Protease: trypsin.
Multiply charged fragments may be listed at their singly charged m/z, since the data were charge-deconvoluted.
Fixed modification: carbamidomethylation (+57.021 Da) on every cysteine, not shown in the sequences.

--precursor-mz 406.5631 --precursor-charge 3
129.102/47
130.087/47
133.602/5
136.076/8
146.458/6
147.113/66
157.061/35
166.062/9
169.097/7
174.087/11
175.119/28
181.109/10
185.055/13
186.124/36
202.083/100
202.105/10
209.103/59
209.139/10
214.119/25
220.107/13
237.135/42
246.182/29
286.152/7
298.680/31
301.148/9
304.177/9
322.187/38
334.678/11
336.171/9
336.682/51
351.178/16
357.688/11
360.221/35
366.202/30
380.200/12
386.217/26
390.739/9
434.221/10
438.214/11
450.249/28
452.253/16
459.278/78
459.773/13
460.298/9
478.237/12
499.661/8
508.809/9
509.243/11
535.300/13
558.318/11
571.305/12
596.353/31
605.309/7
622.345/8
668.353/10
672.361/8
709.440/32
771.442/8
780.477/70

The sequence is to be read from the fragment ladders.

With m/z 406.5631 and charge 3+, the precursor has a neutral mass of 1216.667 Da.

The y-ion series, read from the C-terminus, with a start of 19.018 (water plus a proton):
y1 147.113: +128.095 = K
y2 246.182: +99.069 = V
y3 360.221: +114.039 = N
y5 596.353: +236.132 = tentatively H + V, order unknown
y6 709.440: +113.087 = L/I
y7 780.477: +71.037 = A
Spacing between the final y ion and MH+: 437.20 = a stretch that the mass alone does not identify

b-ion ladder, read starting at the N-terminus, from a single proton (1.007):
b2 202.083: +201.076 = tentatively N + S, order unknown
b3 301.148: +99.065 = V
b4 438.214: +137.066 = H
b5 509.243: +71.029 = A

Reading, N- to C-terminus: [201.076]VHAL[236.132]NVK (unresolved stretches are given as masses). I and L are not distinguished.

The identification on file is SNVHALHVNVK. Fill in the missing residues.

The gap of 201.076 is SN, calculated 201.075.
The gap of 236.132 is HV, calculated 236.127.
Calculated mass 1216.668 Da; observed 1216.667 Da.

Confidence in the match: 99%
What each peak is: b2 = 202.083, y8²⁺ = 459.278, y7 = 780.477, y1 = 147.113, int(HA) = 209.103, y1-H2O = 129.102, y1-NH3 = 130.087, int(VH) = 237.135, int(HAL) = 322.187, int(NV-CO) = 186.124, y3 = 360.221, y6 = 709.440, y5²⁺ = 298.680, y5 = 596.353, y2 = 246.182, int(HVNV) = 450.249, int(NV) = 214.119, int(NVH) = 351.178, b2-NH3 = 185.055, b7²⁺ = 380.200, b9-NH3²⁺ = 478.237, b5 = 509.243, a2 = 174.087, b4 = 438.214, int(VH-CO) = 209.139, int(HA-CO) = 181.109, b3 = 301.148, y7²⁺ = 390.739, y9²⁺ = 508.809, b6-NH3 = 605.309